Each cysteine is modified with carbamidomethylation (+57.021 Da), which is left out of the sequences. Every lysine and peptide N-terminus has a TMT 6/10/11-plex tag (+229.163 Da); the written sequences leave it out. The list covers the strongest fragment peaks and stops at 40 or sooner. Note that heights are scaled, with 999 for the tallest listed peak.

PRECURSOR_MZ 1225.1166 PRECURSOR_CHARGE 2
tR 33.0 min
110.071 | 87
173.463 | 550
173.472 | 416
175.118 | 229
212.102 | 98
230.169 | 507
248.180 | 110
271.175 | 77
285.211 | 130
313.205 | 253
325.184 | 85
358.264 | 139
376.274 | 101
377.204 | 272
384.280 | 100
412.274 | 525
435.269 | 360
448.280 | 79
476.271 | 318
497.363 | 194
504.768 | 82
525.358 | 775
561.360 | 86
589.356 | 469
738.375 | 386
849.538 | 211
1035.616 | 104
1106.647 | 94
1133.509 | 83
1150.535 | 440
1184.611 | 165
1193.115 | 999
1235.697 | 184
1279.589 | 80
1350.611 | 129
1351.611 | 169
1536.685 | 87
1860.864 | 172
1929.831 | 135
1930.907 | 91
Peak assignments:
175.118: y1 +R
435.269: y3 +FI
738.375: y6 +STD
1150.535: y10
1350.611: y12 +AE
1536.685: y13 +W
1860.864: y16 +PNL
377.204: b1 +M[Oxidation]
476.271: b2 +V
589.356: b3 +L
271.175: y2-NH3
1133.509: y10-NH3
412.274: b2-CH4SO
525.358: b3-CH4SO
849.538: b6-CH4SO
1035.616: b7-CH4SO
1106.647: b8-CH4SO
1235.697: b9-CH4SO
448.280: a2
561.360: a3
1193.115: parent-CH4SO(2+)
325.184: LPN internal
230.169: cleaved tag
1351.611: y12 iso1
Top hit: M[Oxidation]VLPNLWAEPAEDSTDFIR
Chance of being right: 99%
Chemical formula: C107[13C]4H170N25[15N]O34S | Theoretical neutral mass: 2448.2198 Da | Mass error: -0.5 ppm | Backbone bonds with an ion: 9 of 18 | Observed mass: 2448.219 Da

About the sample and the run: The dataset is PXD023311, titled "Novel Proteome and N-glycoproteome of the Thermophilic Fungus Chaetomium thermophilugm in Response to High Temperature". Source organism: Thermochaetoides thermophila. The sample: strain: CGMCC 3.17990; material: mycelium; medium: CCM medium; time: 3 days growth; temperature: 30, 50 and 55 °C mixed in one TMT set; fraction: 14. The digestion used trypsin. The mass spectrometer used was Q Exactive Plus, with HCD as the fragmentation method.